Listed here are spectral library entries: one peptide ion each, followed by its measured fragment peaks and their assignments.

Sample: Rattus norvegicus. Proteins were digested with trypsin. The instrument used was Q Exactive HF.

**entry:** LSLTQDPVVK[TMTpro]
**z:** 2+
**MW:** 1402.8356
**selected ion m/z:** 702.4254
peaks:
110.071:0.028 119.081:0.026 169.133:0.063 [internal PV-CO] 173.128:0.057 [a2]
183.113:0.025 [b2-H2O] 187.071:0.013 187.144:0.028 [internal LT-CO] 195.076:0.015
197.128:0.075 [internal PV] 201.123:0.109 [b2] 212.103:0.019 [internal TQ-H2O] 215.139:0.056 [internal LT]
226.082:0.015 227.066:0.016 230.113:0.081 [internal TQ] 230.170:0.041
244.093:0.074 [internal QD] 284.160:0.057 [internal SLT-H2O] 296.197:0.121 [b3-H2O] 302.171:0.045 [internal SLT]
305.214:0.036 [whole tag] 312.155:0.033 [internal DPV] 314.207:0.016 [b3] 323.225:0.017
325.187:0.018 [internal LTQ-H2O] 327.130:0.015 [internal TQD-H2O] 328.113:0.043 343.197:0.014 [internal LTQ]
345.140:0.153 [internal TQD] 388.288:0.030 395.192:0.016 397.244:0.055 [b4-H2O]
412.219:0.026 415.255:0.049 [b4] 423.187:0.018 440.214:0.024 [internal QDPV]
450.317:0.015 451.320:0.449 [y1] 458.224:0.045 [internal LTQD] 510.218:0.013
517.346:0.017 525.303:0.013 [b5-H2O] 527.246:0.025 538.352:0.033
545.256:0.020 550.388:0.374 [y2] 555.309:0.014 640.330:0.025 [b6-H2O]
649.457:0.101 [y3] 658.340:0.023 [b6] 683.369:0.040 728.499:0.017 [y4-H2O]
738.468:0.027 745.507:0.023 746.509:1.000 [y4] 754.404:0.033
854.470:0.016 861.536:0.190 [y5] 882.463:0.020 939.485:0.016
971.583:0.022 [y6-H2O] 972.569:0.036 [y6-NH3] 989.595:0.038 [y6] 1090.642:0.023 [y7]
How sure: 99%

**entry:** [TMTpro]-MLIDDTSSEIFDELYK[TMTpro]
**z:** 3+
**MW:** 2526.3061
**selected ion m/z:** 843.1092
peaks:
120.081:0.203 [F immonium] 136.076:0.095 [Y immonium] 157.061:0.026 171.076:0.039 [internal TS-H2O]
189.087:0.030 [internal TS] 199.071:0.082 [internal DT-H2O] 215.139:0.032 [internal EI-CO] 217.082:0.103 [internal DT]
230.170:0.061 231.061:0.041 [internal DD] 233.165:0.031 235.107:0.046 [internal FD-CO]
240.098:0.028 243.134:0.030 [internal EI] 245.077:0.091 [internal DE] 263.102:0.119 [internal FD]
286.103:0.057 [internal DTS-H2O] 304.114:0.031 [internal DTS] 305.214:0.065 [whole tag] 314.098:0.048
344.145:0.028 [internal IDD] 358.160:0.027 [internal DEL] 376.187:0.055 [internal IFD] 388.288:0.041
392.145:0.088 [internal FDE] 418.298:0.035 436.255:0.137 [b1] 451.320:0.645 [y1]
505.229:0.033 [internal EIFD] 549.338:0.339 [b2] 613.380:0.036 614.383:1.000 [y2]
662.423:0.538 [b3] 727.467:0.278 [y3] 777.449:0.334 [b4] 838.498:0.048 [y4-H2O]
856.509:0.137 [y4] 875.478:0.045 892.476:0.573 [b5] 947.518:0.049
965.529:0.071 [a6] 971.536:0.195 [y5] 975.513:0.175 [b6-H2O] 993.524:0.533 [b6]
1034.550:0.035 1044.534:0.185 1062.545:0.400 [b7-H2O] 1072.558:0.076
1080.557:0.254 [b7] 1090.569:0.043 1101.726:0.037 1113.556:0.079
1118.606:0.191 [y6] 1131.567:0.175 1149.578:0.266 [b8-H2O] 1167.588:0.081 [b8]
1231.690:0.032 [y7] 1260.609:0.113 1268.636:0.071 [a9] 1278.620:0.258 [b9-H2O]
1296.631:0.542 [b9] 1409.714:0.135 [b10] 1762.116:0.029 2475.462:0.040
How sure: 99%

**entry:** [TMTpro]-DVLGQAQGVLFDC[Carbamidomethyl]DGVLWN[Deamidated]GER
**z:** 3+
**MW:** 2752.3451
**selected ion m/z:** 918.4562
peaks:
120.081:0.056 [F immonium] 158.092:0.022 [y1-NH3] 175.119:0.093 [y1] 186.087:0.170 [internal GQ]
200.103:0.061 [internal QA] 212.103:0.020 233.165:0.027 240.098:0.035
257.124:0.079 [internal GQA] 270.181:0.020 [internal VLG] 276.065:0.034 [internal DC[Carbamidomethyl]] 285.156:0.035 [internal QGV]
299.171:0.020 [internal LGQ] 333.086:0.030 [internal C[Carbamidomethyl]DG] 361.183:0.453 [y3] 368.156:0.029
376.187:0.021 [internal LFD] 420.241:0.099 [b1] 430.205:0.024 448.113:0.021 [internal DC[Carbamidomethyl]DG]
458.199:0.030 [y4-H2O] 459.183:0.047 [y4-NH3] 476.210:0.348 [y4] 491.315:0.021 [a2]
519.310:0.252 [b2] 528.294:0.025 604.399:0.019 [a3] 631.391:0.020
632.394:0.569 [b3] 645.263:0.024 [y5-NH3] 662.289:0.255 [y5] 689.415:0.300 [b4]
706.442:0.110 775.373:0.306 [y6] 789.479:0.064 [a5] 807.335:0.021
817.474:0.596 [b5] 834.500:0.020 860.514:0.034 [a6] 874.441:0.031 [y7]
888.510:0.514 [b6] 905.537:0.046 931.463:0.317 [y8] 988.574:0.022 [a7]
998.561:0.020 [b7-H2O] 1016.569:0.196 [b7] 1046.490:0.090 [y9] 1056.564:0.074 [b8-NH3]
1073.591:1.000 [b8] 1127.641:0.018 1144.664:0.060 [a9] 1155.635:0.031 [b9-NH3]
1172.659:0.249 [b9] 1206.521:0.186 [y10] 1285.744:0.104 [b10] 1303.532:0.026 [y11-H2O]
1321.548:0.255 [y11] 1432.814:0.019 [b11] 1450.604:0.026 [y12-H2O] 1468.616:0.305 [y12]
1547.839:0.019 [b12] 1563.687:0.020 [y13-H2O] 1581.701:0.222 [y13] 1737.790:0.057 [y15]
How sure: 99%